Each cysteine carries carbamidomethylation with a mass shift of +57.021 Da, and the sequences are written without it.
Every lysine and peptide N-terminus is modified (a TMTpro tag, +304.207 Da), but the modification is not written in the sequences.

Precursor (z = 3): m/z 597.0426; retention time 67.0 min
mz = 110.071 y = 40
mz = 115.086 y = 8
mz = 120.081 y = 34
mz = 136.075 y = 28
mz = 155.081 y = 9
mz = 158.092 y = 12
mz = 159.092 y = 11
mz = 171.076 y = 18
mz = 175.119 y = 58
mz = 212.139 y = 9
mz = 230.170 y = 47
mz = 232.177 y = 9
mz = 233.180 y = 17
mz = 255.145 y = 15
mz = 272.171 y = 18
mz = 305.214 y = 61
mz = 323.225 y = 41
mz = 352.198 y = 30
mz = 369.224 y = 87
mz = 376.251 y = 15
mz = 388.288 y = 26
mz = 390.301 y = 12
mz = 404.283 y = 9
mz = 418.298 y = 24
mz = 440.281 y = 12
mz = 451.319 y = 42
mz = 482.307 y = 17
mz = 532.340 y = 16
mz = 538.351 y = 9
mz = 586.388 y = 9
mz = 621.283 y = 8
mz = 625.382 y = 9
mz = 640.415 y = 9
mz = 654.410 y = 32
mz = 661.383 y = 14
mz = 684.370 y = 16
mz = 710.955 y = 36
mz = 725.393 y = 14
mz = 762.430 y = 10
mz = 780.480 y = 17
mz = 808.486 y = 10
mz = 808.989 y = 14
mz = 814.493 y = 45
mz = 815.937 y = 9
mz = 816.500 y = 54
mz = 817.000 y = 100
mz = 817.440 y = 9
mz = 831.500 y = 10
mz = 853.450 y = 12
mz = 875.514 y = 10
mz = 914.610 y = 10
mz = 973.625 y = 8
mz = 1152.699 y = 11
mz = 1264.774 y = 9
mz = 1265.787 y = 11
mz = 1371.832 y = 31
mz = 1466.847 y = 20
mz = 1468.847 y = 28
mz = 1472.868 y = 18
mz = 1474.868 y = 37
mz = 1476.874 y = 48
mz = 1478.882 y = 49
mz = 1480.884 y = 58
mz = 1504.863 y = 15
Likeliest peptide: INETLKLPPR [0.99]
PTMs: only the fixed ones
Formula: C69[13C]14H143N17[15N]4O21
Calculated monoisotopic mass: 1788.1118 Da
Precursor error: -3.3 ppm
Matched intensity: 32%
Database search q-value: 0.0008
From protein: Alpha-parvin (PARVA, Q9NVD7)
Organism: Homo sapiens
Neutral mass: 1788.106 Da
Order not fixed by the main ion series: none
Labelled peaks:
mz = 110.071 y = 40 id = ?
mz = 115.086 y = 8 id = ?
mz = 120.081 y = 34 id = ?
mz = 136.075 y = 28 id = ?
mz = 155.081 y = 9 id = ?
mz = 158.092 y = 12 id = y_1-NH3
mz = 159.092 y = 11 id = ?
mz = 171.076 y = 18 id = ?
mz = 175.119 y = 58 id = y_1
mz = 212.139 y = 9 id = ?
mz = 230.170 y = 47 id = ?
mz = 232.177 y = 9 id = ?
mz = 233.180 y = 17 id = ?
mz = 255.145 y = 15 id = y_2-NH3
mz = 272.171 y = 18 id = y_2
mz = 305.214 y = 61 id = intact tag
mz = 323.225 y = 41 id = ?
mz = 352.198 y = 30 id = y_3-NH3
mz = 369.224 y = 87 id = y_3
mz = 376.251 y = 15 id = ?
mz = 388.288 y = 26 id = ?
mz = 390.301 y = 12 id = a_1
mz = 404.283 y = 9 id = ?
mz = 418.298 y = 24 id = b_1
mz = 440.281 y = 12 id = ?
mz = 451.319 y = 42 id = ?
mz = 482.307 y = 17 id = y_4
mz = 532.340 y = 16 id = b_2
mz = 538.351 y = 9 id = ?
mz = 586.388 y = 9 id = ?
mz = 621.283 y = 8 id = ?
mz = 625.382 y = 9 id = ?
mz = 640.415 y = 9 id = ?
mz = 654.410 y = 32 id = b_6 2+
mz = 661.383 y = 14 id = b_3
mz = 684.370 y = 16 id = ?
mz = 710.955 y = 36 id = b_7 2+
mz = 725.393 y = 14 id = ?
mz = 762.430 y = 10 id = b_4
mz = 780.480 y = 17 id = ?
mz = 808.486 y = 10 id = ?
mz = 808.989 y = 14 id = ?
mz = 814.493 y = 45 id = ?
mz = 815.937 y = 9 id = ?
mz = 816.500 y = 54 id = ?
mz = 817.000 y = 100 id = ?
mz = 817.440 y = 9 id = ?
mz = 831.500 y = 10 id = ?
mz = 853.450 y = 12 id = ?
mz = 875.514 y = 10 id = b_5
mz = 914.610 y = 10 id = y_5
mz = 973.625 y = 8 id = ?
mz = 1152.699 y = 11 id = ?
mz = 1264.774 y = 9 id = ?
mz = 1265.787 y = 11 id = ?
mz = 1371.832 y = 31 id = y_9
mz = 1466.847 y = 20 id = ?
mz = 1468.847 y = 28 id = ?
mz = 1472.868 y = 18 id = ?
mz = 1474.868 y = 37 id = ?
mz = 1476.874 y = 48 id = ?
mz = 1478.882 y = 49 id = ?
mz = 1480.884 y = 58 id = ?
mz = 1504.863 y = 15 id = ?

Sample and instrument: Origin (species): Homo sapiens. The digesting enzyme was trypsin. The spectra come from Orbitrap Exploris 480, and fragmentation was by HCD.